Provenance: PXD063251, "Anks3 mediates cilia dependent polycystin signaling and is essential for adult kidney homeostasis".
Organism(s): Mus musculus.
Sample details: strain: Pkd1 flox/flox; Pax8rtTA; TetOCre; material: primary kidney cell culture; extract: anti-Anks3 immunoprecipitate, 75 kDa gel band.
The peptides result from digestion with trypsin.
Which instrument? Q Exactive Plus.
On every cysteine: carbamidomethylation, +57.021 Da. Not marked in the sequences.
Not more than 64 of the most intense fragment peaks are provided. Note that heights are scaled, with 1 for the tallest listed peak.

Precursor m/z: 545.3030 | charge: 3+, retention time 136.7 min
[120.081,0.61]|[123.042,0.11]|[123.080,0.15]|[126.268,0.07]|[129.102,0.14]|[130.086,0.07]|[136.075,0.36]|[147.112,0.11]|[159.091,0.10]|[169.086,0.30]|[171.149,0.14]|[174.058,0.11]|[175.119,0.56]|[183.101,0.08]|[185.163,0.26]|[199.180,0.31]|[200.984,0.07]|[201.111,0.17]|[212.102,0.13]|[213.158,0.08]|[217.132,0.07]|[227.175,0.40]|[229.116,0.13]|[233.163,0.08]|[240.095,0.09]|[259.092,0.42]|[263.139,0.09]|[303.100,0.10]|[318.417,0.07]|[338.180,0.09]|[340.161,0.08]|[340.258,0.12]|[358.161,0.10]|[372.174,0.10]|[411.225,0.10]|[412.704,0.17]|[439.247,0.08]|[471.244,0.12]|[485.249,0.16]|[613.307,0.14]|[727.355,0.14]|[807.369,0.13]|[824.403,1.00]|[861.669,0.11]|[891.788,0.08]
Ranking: {"IILVEELPNQFYR": "99%"}
PTMs: none
Calculated mass: 1632.8875 Da
Precursor error: -0.2 ppm
Share of listed intensity explained: 69%
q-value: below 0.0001
Protein match: Cell cycle checkpoint protein RAD17 (Rad17, Q6NXW6)
Measured neutral mass: 1632.887 Da
Stretches of unproven order: V4-L7
Peak labels:
[120.081,0.61] <imm. F>|[123.042,0.11] <?>|[123.080,0.15] <?>|[126.268,0.07] <?>|[129.102,0.14] <?>|[130.086,0.07] <?>|[136.075,0.36] <imm. Y>|[147.112,0.11] <?>|[159.091,0.10] <?>|[169.086,0.30] <?>|[171.149,0.14] <?>|[174.058,0.11] <?>|[175.119,0.56] <y1>|[183.101,0.08] <?>|[185.163,0.26] <internal LV-CO>|[199.180,0.31] <a2>|[200.984,0.07] <?>|[201.111,0.17] <?>|[212.102,0.13] <internal PN>|[213.158,0.08] <internal LV>|[217.132,0.07] <?>|[227.175,0.40] <b2>|[229.116,0.13] <internal VE>|[233.163,0.08] <?>|[240.095,0.09] <?>|[259.092,0.42] <internal EE>|[263.139,0.09] <?>|[303.100,0.10] <?>|[318.417,0.07] <?>|[338.180,0.09] <y2>|[340.161,0.08] <internal PNQ>|[340.258,0.12] <b3>|[358.161,0.10] <internal VEE>|[372.174,0.10] <internal EEL>|[411.225,0.10] <?>|[412.704,0.17] <y6(2+)>|[439.247,0.08] <?>|[471.244,0.12] <internal LVEE>|[485.249,0.16] <y3>|[613.307,0.14] <y4>|[727.355,0.14] <y5>|[807.369,0.13] <y6-NH3>|[824.403,1.00] <y6>|[861.669,0.11] <?>|[891.788,0.08] <?>